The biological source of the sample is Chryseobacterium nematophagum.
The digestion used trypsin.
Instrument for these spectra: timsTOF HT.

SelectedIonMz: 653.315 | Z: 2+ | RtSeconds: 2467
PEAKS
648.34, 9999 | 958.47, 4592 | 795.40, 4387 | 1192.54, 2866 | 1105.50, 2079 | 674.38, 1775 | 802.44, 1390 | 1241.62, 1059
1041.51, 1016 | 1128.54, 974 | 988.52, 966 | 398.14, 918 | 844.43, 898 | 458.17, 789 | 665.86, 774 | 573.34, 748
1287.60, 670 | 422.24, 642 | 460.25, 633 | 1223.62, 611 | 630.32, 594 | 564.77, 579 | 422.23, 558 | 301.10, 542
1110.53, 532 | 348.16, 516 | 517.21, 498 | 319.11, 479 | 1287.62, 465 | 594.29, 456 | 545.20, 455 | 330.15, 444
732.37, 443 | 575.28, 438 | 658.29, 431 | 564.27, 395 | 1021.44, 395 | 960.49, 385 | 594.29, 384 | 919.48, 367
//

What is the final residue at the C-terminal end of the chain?
K = lysine.

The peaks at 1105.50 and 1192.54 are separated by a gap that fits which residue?
The spacing comes out at 87.04. That corresponds to serine (S), residue mass 87.03.

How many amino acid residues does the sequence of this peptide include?
Peptide length = 11 residues.

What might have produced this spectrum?
1) ISM[Oxidation]YFPEFAGK (confidence 0.99)

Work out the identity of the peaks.
330.15 = b3-H2O, 348.16 = b3, 398.14 = SM[Oxidation]Y internal, 422.24 = y4, 458.17 = M[Oxidation]YF internal, 545.20 = SM[Oxidation]YF internal, 594.29 = b5-CH4SO, 630.32 = y6-H2O, 648.34 = y6, 658.29 = b5, 795.40 = y7, 958.47 = y8, 1041.51 = y9-CH4SO, 1105.50 = y9, 1192.54 = y10

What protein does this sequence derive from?
Alkyl hydroperoxide reductase (D1632_09665, A0A3M7LCQ6), residues 25 to 35 (not unique: other genes encoding it, 1).

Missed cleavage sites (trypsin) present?
None.

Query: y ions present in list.
y4, y6, y7, y8, y9 and y10.